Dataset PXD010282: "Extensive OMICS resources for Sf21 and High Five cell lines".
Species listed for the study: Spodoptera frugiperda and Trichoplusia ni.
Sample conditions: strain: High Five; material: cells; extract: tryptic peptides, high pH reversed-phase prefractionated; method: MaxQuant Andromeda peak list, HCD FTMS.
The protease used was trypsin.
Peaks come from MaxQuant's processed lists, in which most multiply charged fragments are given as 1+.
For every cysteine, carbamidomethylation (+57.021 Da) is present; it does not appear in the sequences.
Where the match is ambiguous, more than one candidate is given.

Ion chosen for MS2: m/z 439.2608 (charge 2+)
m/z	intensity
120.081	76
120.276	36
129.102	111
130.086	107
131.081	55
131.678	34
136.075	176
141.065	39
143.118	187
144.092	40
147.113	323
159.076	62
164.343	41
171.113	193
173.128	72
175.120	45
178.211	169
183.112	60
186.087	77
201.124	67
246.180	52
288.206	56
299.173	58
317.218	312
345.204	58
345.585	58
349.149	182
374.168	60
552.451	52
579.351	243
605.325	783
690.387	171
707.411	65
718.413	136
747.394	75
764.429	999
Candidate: LGQYVAVK
Conf.: 0.99
Bonds covered: 6 of 7
Protein: rRNA biogenesis protein RRP5 (LOC113504910, A0A7E5WR43)
Residues: 138-145
Order not shown by the fragments: Y4-V5
Assignments:
ion	m/z
y1-H2O	129.102
y1-NH3	130.086
Y immonium	136.075
a2	143.118
y1	147.113
b2	171.113
internal GQ	186.087
y2	246.180
b3	299.173
y3	317.218
internal GQY	349.149
y5	579.351
y6-NH3	690.387
y6	707.411
y7-NH3	747.394
y7	764.429